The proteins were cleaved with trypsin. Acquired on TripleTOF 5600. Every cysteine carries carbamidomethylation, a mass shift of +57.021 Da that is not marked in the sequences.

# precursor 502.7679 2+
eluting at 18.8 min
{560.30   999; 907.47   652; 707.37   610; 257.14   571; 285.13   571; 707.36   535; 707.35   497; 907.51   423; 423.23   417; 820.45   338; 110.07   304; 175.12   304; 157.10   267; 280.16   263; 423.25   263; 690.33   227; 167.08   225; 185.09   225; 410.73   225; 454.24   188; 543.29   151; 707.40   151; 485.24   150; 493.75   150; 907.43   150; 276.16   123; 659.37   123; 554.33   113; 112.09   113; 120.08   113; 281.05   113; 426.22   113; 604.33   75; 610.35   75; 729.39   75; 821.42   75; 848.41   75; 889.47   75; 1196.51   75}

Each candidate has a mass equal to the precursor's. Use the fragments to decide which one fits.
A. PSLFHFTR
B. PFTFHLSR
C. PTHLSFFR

PSLFHFTR, choice A.

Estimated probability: 0.99
Assignments: 110.07 is imm. H | 120.08 is imm. F | 157.10 is a2 | 167.08 is b2-H2O | 175.12 is y1 | 185.09 is b2 | 257.14 is internal FH-CO | 276.16 is y2 | 280.16 is b3-H2O | 285.13 is internal FH | 410.73 is y6(2+) | 423.23 is y3 | 454.24 is y7(2+) | 560.30 is y4 | 690.33 is y5-NH3 | 707.36 is y5 | 729.39 is b6 | 820.45 is y6 | 889.47 is y7-H2O | 907.47 is y7